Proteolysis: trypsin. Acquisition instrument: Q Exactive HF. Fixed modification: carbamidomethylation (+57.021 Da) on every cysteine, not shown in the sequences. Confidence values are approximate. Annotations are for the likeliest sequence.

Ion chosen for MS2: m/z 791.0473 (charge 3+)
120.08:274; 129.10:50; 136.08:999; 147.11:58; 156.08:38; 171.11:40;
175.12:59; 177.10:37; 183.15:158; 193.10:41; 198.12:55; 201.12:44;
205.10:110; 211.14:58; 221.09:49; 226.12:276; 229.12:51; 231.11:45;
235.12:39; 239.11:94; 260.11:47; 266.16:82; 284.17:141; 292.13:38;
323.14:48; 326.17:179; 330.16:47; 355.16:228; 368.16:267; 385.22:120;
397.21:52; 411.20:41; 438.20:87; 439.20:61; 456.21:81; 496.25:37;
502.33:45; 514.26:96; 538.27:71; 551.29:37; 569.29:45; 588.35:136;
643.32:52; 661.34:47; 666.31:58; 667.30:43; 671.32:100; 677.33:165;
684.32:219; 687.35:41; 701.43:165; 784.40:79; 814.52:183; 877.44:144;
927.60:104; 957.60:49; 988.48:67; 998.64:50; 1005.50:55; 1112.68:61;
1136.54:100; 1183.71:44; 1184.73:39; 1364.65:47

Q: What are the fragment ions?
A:
120.08  immonium F
129.10  y(1)-H2O+
136.08  immonium Y
147.11  y(1)+
177.10  a(2)+
193.10  int GY-CO
198.12  int PQ-CO
201.12  int SL
205.10  b(2)+
221.09  int GY
226.12  int PQ
229.12  int LD
239.11  int TH
260.11  int MQ
266.16  y(2)-H2O+
284.17  y(2)+
330.16  y(5)-H2O++
355.16  int PQE
368.16  b(3)+
385.22  y(3)+
411.20  a(4)+
439.20  b(4)+
456.21  int PQET
496.25  y(4)-H2O+
514.26  y(4)+
569.29  int PQETL
677.33  y(5)+
684.32  int PQETLD
877.44  y(7)+
1005.50  y(8)+
1136.54  y(9)+
1364.65  y(11)+

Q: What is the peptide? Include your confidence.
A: FGYAPQETLDIMQSLYETHK, very high
Another precursor seems to contribute: LGSEFHIPHGLANALLISNVIR, charge 3, m/z 791.11; its peaks: b(2)+ 171.11, y(1)+ 175.12, y(5)+ 588.35, b(6)+ 671.32, y(6)+ 701.43, b(7)+ 784.40, y(7)+ 814.52, y(8)+ 927.60, y(9)+ 998.64, y(10)+ 1112.68, y(11)+ 1183.71